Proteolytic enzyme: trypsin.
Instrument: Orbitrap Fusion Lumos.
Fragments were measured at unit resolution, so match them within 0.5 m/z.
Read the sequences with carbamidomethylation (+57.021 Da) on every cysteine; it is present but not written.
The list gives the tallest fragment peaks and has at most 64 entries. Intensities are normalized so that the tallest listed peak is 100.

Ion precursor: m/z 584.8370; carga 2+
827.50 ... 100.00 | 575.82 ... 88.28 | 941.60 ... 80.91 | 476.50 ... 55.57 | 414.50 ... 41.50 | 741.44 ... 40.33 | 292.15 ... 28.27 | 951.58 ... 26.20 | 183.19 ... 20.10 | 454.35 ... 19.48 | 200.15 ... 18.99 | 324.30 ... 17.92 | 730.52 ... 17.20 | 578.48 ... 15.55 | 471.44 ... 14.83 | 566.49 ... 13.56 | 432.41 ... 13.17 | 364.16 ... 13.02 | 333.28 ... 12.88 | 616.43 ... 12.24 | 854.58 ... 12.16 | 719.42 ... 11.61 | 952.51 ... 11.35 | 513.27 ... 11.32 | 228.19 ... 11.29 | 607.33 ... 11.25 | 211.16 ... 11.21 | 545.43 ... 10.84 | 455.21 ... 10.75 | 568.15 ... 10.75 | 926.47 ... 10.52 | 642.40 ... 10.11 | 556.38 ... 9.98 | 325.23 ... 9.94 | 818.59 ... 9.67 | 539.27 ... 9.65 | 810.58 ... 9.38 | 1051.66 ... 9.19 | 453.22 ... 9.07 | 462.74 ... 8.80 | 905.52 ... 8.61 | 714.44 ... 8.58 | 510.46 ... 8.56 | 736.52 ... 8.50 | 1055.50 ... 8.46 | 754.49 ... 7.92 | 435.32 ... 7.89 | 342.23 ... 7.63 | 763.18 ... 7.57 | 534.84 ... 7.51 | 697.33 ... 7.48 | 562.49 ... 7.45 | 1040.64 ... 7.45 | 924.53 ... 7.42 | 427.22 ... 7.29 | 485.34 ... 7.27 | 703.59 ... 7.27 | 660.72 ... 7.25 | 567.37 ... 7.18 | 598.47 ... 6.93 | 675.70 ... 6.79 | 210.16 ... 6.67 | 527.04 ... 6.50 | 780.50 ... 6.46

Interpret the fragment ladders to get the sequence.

For precursor m/z 584.8370 and charge 2+: neutral mass 1167.659 Da.

In the y series, reading runs from the C-terminus and begins at water plus a proton (19.018):
y(n) 333.28: +314.26 = maybe K/Q + W; order not shown
y(n) 432.41: +99.13 = V
y(n) 545.43: +113.02 = L/I
y(n) 616.43: +71.00 = A
y(n) 730.52: +114.09 = N
y(n) 827.50: +96.98 = P
y(n) 941.60: +114.10 = N
y(n) 1040.64: +99.04 = V
From the end of the y ladder to the whole peptide (MH+): 128.03 = K/Q

b-ion series, N-terminus onward, starting at 1.007 (a proton):
b2 228.19: +227.18 = maybe A + R, or K/Q + V, or L/I + N; order not shown
b3 342.23: +114.04 = N

Combined: (K/Q)VNPNALV{314.26}. These steps give only the mass of each gap. L stands for leucine or isoleucine, which have the same mass.

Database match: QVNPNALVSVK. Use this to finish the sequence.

314.26: SVK, 314.195 by calculation
The peptide's calculated mass is 1167.661 Da.

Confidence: 0.99
Peaks accounted for: 200.15 a2 | 210.16 b2-H2O | 211.16 b2-NH3 | 228.19 b2 | 324.30 b3-H2O | 333.28 y3 | 342.23 b3 | 414.50 y8(2+) | 432.41 y4 | 471.44 y9(2+) | 545.43 y5 | 575.82 prec-H2O(2+) | 598.47 y6-H2O | 607.33 b6-NH3 | 616.43 y6 | 719.42 b7-H2O | 730.52 y7 | 818.59 b8-H2O | 827.50 y8 | 905.52 b9-H2O | 924.53 y9-NH3 | 941.60 y9 | 1040.64 y10